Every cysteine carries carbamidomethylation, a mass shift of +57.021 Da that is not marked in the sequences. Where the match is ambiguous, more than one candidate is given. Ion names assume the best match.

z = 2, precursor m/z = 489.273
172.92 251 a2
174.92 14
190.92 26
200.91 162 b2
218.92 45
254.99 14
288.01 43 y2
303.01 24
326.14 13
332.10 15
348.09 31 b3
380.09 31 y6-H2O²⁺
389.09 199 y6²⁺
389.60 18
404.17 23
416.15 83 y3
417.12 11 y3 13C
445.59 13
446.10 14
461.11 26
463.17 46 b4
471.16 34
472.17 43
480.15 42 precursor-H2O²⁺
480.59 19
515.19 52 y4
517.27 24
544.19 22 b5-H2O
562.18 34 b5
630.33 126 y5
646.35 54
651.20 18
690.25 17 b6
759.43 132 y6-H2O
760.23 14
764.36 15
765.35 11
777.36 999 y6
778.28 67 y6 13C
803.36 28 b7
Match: SIFDVQIR (prob. 0.99)
Chemical formula: C44H72N12O13
Calculated monoisotopic mass: 976.5342 Da
Matched intensity: 83%
Cleavages seen: 6 of 7
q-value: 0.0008
Residues the ladder does not order: S1-I2

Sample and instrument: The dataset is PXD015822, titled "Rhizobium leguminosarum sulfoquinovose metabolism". The analysed material came from Rhizobium cf. leguminosarum. The sample: material: whole cell lysate; treatment: sulfoquinovose. The protein sample was treated with trypsin for digestion. MS/MS on LTQ Orbitrap Elite, fragmentation by CID. MS2 resolution: low (0.5 m/z tolerance).